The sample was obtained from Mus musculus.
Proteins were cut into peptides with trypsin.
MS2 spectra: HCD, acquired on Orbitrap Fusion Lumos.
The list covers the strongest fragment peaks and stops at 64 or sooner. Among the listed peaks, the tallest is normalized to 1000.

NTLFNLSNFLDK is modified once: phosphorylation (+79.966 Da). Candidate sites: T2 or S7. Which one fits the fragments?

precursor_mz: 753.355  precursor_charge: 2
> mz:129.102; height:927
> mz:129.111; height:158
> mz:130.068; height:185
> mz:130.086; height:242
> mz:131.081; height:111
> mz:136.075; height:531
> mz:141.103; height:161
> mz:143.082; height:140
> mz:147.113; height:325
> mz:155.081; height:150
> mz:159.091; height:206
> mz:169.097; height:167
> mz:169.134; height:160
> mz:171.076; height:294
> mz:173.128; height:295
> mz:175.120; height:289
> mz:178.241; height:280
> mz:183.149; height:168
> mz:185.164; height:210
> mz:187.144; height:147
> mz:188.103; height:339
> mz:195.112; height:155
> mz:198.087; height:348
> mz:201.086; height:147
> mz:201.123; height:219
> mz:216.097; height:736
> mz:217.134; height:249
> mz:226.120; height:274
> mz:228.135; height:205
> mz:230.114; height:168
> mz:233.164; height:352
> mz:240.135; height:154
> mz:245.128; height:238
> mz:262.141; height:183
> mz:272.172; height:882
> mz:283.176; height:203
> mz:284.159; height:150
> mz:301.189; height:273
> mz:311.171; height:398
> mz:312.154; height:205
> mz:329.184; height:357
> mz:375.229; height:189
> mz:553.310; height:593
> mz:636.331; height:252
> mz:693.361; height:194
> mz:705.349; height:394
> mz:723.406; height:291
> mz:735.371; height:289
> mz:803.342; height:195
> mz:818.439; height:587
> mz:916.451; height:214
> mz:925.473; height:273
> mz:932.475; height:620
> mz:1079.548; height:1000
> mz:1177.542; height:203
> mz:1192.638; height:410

The residue carrying it is S7: NTLFNLS(+79.97)NFLDK. The evidence from b2 at 216.097, b3 at 329.184 and y9 at 1177.542 fits S7 and not T2.

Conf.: 99%
Fragment matches: [(1079.55, "y9-98"), (129.10, "y1-18"), (216.10, "b2"), (932.48, "y8-98"), (818.44, "y7-98"), (1192.64, "y10-98"), (311.17, "b3-18"), (705.35, "y6-98"), (329.18, "b3"), (198.09, "b2-18"), (188.10, "a2"), (147.11, "y1"), (301.19, "a3"), (636.33, "y5"), (130.09, "y1-17"), (228.14, "NL internal"), (312.15, "b3-17"), (1177.54, "y9"), (803.34, "y6"), (375.23, "y3"), (262.14, "y2")]